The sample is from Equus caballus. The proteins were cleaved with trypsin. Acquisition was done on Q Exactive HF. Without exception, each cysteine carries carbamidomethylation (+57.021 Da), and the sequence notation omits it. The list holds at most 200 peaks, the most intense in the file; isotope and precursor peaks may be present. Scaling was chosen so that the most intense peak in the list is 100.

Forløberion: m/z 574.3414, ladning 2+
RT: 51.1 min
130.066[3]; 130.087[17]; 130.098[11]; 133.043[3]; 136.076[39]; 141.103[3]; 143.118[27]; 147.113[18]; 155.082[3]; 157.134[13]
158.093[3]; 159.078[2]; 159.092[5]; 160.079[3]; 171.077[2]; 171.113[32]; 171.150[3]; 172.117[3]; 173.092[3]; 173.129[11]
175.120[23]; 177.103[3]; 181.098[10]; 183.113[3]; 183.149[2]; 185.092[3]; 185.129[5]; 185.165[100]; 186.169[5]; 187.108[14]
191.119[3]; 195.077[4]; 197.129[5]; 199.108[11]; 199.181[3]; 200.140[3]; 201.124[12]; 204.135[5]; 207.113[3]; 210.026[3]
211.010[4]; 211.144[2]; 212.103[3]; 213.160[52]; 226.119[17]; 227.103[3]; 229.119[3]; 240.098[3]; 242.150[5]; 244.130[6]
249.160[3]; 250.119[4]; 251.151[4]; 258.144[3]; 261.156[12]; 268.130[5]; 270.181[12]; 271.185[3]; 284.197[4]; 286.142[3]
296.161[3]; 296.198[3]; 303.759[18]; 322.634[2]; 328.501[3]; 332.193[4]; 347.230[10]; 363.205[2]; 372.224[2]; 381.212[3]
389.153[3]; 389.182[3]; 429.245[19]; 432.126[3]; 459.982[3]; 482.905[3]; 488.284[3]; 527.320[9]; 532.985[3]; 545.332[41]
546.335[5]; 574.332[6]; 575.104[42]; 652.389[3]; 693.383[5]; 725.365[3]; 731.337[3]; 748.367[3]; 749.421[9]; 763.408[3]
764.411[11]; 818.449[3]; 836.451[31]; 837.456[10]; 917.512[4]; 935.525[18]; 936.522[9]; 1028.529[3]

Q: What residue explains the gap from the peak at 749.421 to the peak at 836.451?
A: Spacing 87.030 -> serine (S), residue mass 87.032.

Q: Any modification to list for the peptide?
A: No reportable modification.

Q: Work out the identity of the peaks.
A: 130.087: y1-NH3, 147.113: y1, 185.165: a2, 186.169: a2+i, 213.160: b2, 226.119: int(VSG-H2O), 244.130: int(VSG), 268.130: int(PTS-H2O), 286.142: int(PTS), 347.230: y3, 389.182: int(SGFP), 527.320: y5-H2O, 545.332: y5, 546.335: y5+i, 749.421: y7, 818.449: y8-H2O, 836.451: y8, 837.456: y8+i, 917.512: y9-H2O, 935.525: y9, 936.522: y9+i

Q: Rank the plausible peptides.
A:
* VLVSGFPTSLK [secure]

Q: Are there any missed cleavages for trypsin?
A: The peptide contains none.

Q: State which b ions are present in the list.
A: b2.

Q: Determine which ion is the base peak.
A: mz=185.165; ion=a2; description=the first 2 residues (VL), charge 1+, minus CO

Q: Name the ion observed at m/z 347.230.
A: The ion at m/z 347.230 is y3, corresponding to the last 3 residues (SLK), charge 1+.